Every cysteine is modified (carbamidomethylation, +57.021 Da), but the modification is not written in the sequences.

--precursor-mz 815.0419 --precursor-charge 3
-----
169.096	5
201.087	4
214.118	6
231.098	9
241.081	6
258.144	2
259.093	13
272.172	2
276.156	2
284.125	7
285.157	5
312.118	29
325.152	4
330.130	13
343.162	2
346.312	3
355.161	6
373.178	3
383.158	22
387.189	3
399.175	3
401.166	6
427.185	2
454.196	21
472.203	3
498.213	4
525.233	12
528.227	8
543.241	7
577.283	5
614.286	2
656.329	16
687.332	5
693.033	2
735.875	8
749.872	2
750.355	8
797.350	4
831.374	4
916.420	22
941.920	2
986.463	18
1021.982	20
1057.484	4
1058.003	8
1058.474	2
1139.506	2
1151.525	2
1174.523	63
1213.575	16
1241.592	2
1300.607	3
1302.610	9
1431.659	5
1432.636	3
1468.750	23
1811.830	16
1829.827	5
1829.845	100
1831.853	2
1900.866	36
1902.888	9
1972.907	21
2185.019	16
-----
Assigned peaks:
m/z 276.16: y2
m/z 577.28: y5
m/z 1174.52: y11
m/z 1302.61: y12
m/z 1431.66: y13
m/z 831.37: y15²⁺
m/z 1829.85: y17
m/z 1900.87: y18
m/z 986.46: y19²⁺
m/z 1021.98: y20²⁺
m/z 1057.48: y21²⁺
m/z 2185.02: y22
m/z 259.09: b2
m/z 330.13: b3
m/z 401.17: b4
m/z 472.20: b5
m/z 543.24: b6
m/z 614.29: b7
m/z 258.14: y2-H2O
m/z 387.19: y3-H2O
m/z 687.33: y7-H2O
m/z 1811.83: y17-H2O
m/z 241.08: b2-H2O
m/z 312.12: b3-H2O
m/z 383.16: b4-H2O
m/z 454.20: b5-H2O
m/z 525.23: b6-H2O
m/z 231.10: a2
m/z 169.10: internal-AP
m/z 201.09: internal-EA
m/z 214.12: internal-AAA
m/z 285.16: internal-AAAA
m/z 343.16: internal-EAAA
m/z 528.23: internal-PATEE
m/z 656.33: internal-PATEEK
Proposed peptides:
* EEAAAAAPATEEKPEENGAATEEK: firm, 99%
PTMs: none; Intensity explained: 73%; Bonds covered: 12 of 23; Protein match: MARCKS-related protein 1-B (marcksl1b, Q6NWH2)

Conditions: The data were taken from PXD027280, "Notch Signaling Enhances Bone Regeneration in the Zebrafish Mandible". The sample was prepared from Danio rerio. The digesting enzyme was trypsin. For these measurements the instrument was Q Exactive HF. The software merged each recognised isotope cluster into one peak at charge 1.